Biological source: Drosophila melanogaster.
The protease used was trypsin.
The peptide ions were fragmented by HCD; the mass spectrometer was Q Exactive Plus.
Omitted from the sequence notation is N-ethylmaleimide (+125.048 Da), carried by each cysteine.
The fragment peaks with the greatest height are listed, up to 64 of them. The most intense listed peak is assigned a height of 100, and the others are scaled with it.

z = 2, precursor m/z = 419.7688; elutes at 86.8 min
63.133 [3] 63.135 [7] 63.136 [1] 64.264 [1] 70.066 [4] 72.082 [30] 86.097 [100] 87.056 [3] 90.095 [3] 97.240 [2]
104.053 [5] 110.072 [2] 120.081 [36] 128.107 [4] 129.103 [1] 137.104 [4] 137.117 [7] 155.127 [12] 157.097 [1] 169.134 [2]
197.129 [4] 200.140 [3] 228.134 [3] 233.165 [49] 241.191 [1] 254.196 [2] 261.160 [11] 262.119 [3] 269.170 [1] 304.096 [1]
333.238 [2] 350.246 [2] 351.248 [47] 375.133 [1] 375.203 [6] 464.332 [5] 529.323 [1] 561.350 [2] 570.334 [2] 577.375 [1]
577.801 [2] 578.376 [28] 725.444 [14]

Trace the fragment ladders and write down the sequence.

The precursor ion at m/z 419.7688 carries charge 2+, so its neutral mass is 837.523 Da.

Beginning at water plus a proton (19.018), read the y ions from the C-terminus:
y1 155.127: +136.109 = K(+8.01)
y2 254.196: +99.069 = V
y3 351.248: +97.052 = P
y4 464.332: +113.084 = L/I
y5 578.376: +114.044 = N
y6 725.444: +147.068 = F
Between the last y ion and the whole peptide (MH+): 113.09 = L/I

b series, read from the N-terminus, beginning at a proton (1.007):
b2 261.160: +260.153 = a mass that would fit F + L/I
b3 375.203: +114.043 = N

Answer: the peptide is LFNIPVK(+8.01), with calculated mass 837.520 Da. Note that the steps do not separate L from I.

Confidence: confident
Peak annotations: 70.066: imm(P) | 72.082: imm(V) | 86.097: imm(L/I) | 87.056: imm(N) | 120.081: imm(F) | 137.117: y1-H2O | 155.127: y1 | 169.134: int. PV-CO | 197.129: int. PV | 200.140: int. NI-CO | 228.134: int. NI | 233.165: a2 | 254.196: y2 | 261.160: b2 | 262.119: int. FN | 333.238: y3-H2O | 351.248: y3 | 375.203: b3 | 464.332: y4 | 561.350: y5-NH3 | 578.376: y5 | 725.444: y6